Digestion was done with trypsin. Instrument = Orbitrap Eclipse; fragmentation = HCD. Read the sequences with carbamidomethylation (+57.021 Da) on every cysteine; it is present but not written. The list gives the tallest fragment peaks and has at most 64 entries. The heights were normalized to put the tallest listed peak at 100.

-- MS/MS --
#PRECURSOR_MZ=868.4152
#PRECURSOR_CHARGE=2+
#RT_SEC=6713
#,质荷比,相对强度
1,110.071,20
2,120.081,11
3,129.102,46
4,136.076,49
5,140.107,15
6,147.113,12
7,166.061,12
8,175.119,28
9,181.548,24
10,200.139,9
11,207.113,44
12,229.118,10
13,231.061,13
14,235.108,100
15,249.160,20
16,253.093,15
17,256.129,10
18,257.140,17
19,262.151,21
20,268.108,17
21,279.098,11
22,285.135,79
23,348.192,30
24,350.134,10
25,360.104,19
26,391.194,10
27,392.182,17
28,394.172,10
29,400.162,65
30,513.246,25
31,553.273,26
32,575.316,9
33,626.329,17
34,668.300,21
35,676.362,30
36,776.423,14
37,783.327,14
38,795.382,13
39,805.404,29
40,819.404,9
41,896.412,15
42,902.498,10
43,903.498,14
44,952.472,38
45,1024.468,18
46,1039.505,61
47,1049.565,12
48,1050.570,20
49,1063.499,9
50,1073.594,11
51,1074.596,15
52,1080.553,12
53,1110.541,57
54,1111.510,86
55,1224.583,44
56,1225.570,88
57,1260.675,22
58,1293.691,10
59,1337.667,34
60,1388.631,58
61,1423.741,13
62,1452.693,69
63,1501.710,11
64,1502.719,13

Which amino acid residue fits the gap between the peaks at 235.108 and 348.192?
Gap of 113.084 observed, consistent with residue mass 113.084 for leucine or isoleucine (L/I).

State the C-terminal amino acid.
That is arginine (R).

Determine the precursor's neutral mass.
It comes to 1734.816 Da, via (m/z − 1.00728) × 2.

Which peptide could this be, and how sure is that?
YALYDASFETK(prop)ESR, probability 90%

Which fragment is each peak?
imm. F = 120.081, imm. Y = 136.076, y(1) = 175.119, a(2) = 207.113, b(2) = 235.108, y(2) = 262.151, b(3) = 348.192, int YDA = 350.134, y(3) = 391.194, int LYD = 392.182, y(4) = 575.316, y(5) = 676.362, y(6) = 805.404, y(7) = 952.472, y(8) = 1039.505, y(9) = 1110.541, y(10) = 1225.570, y(11) = 1388.631, y(12) = 1501.710, y(12) M+1 = 1502.719

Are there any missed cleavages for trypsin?
No site was missed.

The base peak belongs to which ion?
The peak at m/z 235.108 comes from b(2), that is, the first 2 residues (YA), charge 1+.